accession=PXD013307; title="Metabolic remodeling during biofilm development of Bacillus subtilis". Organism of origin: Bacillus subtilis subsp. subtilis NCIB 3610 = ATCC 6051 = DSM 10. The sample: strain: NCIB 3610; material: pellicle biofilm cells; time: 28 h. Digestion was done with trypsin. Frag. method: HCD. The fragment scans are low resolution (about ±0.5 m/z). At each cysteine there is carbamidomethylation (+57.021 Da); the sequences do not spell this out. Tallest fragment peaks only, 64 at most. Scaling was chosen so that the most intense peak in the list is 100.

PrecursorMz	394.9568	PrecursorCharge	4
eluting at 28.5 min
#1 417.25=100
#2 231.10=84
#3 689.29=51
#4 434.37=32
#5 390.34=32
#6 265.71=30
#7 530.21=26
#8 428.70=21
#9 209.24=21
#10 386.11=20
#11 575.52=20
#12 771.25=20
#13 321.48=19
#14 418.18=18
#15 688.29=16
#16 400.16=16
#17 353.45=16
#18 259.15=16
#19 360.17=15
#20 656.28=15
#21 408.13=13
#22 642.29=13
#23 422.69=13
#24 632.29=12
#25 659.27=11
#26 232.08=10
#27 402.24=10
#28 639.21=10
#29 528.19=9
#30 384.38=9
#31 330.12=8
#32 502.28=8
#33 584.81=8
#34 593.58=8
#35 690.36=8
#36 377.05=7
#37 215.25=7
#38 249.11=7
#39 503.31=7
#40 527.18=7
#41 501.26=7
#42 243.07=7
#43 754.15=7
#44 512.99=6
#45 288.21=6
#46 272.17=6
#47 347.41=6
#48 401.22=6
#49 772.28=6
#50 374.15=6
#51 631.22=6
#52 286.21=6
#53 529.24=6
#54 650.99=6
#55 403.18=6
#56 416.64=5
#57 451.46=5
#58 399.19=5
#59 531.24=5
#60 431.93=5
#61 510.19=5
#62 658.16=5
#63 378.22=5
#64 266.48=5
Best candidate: EFDQRLEELGGKR
Est. probability: 99%
Chemical formula: C67H109N21O23
Mass error: -1.5 ppm
Bonds covered: 6 of 12
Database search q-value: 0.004
Protein: Sulfite reductase [NADPH] flavoprotein alpha-component (cysJ, O32214)
Residues: 171-183
Organism: Bacillus subtilis
Precursor neutral mass: 1575.798 Da
Order not shown by the fragments: E1-F2, D3-Q4, R5-E7, G11-R13
Matched peaks:
#1 417.25=100 (y4)
#2 231.10=84 (none)
#3 689.29=51 (none)
#4 434.37=32 (y11³⁺)
#5 390.34=32 (parent-H2O⁴⁺)
#6 265.71=30 (y5²⁺)
#7 530.21=26 (y5)
#8 428.70=21 (none)
#9 209.24=21 (y4²⁺)
#10 386.11=20 (none)
#11 575.52=20 (none)
#12 771.25=20 (none)
#13 321.48=19 (none)
#14 418.18=18 (y4 13C)
#15 688.29=16 (none)
#16 400.16=16 (y4-NH3)
#17 353.45=16 (y9³⁺)
#18 259.15=16 (none)
#19 360.17=15 (y3)
#20 656.28=15 (none)
#21 408.13=13 (none)
#22 642.29=13 (none)
#23 422.69=13 (none)
#24 632.29=12 (none)
#25 659.27=11 (y6)
#26 232.08=10 (none)
#27 402.24=10 (none)
#28 639.21=10 (none)
#29 528.19=9 (none)
#30 384.38=9 (none)
#31 330.12=8 (y6²⁺)
#32 502.28=8 (none)
#33 584.81=8 (none)
#34 593.58=8 (none)
#35 690.36=8 (none)
#36 377.05=7 (none)
#37 215.25=7 (none)
#38 249.11=7 (a2)
#39 503.31=7 (none)
#40 527.18=7 (none)
#41 501.26=7 (none)
#42 243.07=7 (none)
#43 754.15=7 (none)
#44 512.99=6 (none)
#45 288.21=6 (none)
#46 272.17=6 (none)
#47 347.41=6 (none)
#48 401.22=6 (y4-NH3 13C)
#49 772.28=6 (none)
#50 374.15=6 (b3-H2O)
#51 631.22=6 (none)
#52 286.21=6 (none)
#53 529.24=6 (none)
#54 650.99=6 (y11²⁺)
#55 403.18=6 (none)
#56 416.64=5 (none)
#57 451.46=5 (none)
#58 399.19=5 (y4-H2O)
#59 531.24=5 (y5 13C)
#60 431.93=5 (none)
#61 510.19=5 (none)
#62 658.16=5 (none)
#63 378.22=5 (none)
#64 266.48=5 (none)